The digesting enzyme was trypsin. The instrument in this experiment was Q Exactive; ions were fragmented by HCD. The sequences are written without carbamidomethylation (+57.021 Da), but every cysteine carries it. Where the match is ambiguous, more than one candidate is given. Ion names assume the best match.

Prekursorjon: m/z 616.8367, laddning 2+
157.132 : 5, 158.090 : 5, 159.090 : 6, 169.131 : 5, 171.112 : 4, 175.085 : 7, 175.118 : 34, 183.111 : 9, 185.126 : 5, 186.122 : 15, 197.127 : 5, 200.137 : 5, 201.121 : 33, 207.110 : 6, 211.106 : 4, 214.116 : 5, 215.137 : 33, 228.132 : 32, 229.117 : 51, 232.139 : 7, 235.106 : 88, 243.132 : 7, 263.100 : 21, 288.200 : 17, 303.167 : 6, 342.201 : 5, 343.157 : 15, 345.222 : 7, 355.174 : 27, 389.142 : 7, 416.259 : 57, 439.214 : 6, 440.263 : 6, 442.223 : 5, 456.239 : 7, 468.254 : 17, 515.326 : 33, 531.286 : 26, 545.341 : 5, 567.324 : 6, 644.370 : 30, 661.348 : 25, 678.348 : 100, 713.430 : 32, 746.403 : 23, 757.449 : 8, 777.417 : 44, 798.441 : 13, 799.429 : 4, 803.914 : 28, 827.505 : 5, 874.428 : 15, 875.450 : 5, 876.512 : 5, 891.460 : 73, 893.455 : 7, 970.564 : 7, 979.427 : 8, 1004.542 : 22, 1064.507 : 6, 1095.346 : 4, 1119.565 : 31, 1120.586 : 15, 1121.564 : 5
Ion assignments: y1 +R at 175.118, y2 +G at 232.139, y3 +L at 345.222, y4 +A at 416.259, y5 +D at 531.286, y6 +F at 678.348, y7 +V at 777.417, y8 +N at 891.460, y9 +I at 1004.542, y10 +D at 1119.565, b2 +ID at 229.117, b3 +I at 342.201, b4 +N at 456.239, y1-NH3 at 158.090, y8-NH3 at 874.428, b2-H2O at 211.106, b4-NH3 at 439.214, a2 at 201.121, int AL-CO at 157.132, int LG at 171.112, int AL at 185.126, int NV-CO at 186.122, int IN-CO at 200.137, int NV at 214.116, int IN at 228.132, int FD-CO at 235.106, int FD at 263.100, int DIN at 343.157, int DINV at 442.223
Top hit: IDINVFDALGR
ID confidence: 99%
PTMs: none; Elemental formula: C55H89N15O17; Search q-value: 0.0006; Observed mass: 1231.659 Da; Order not fixed by the main ion series: none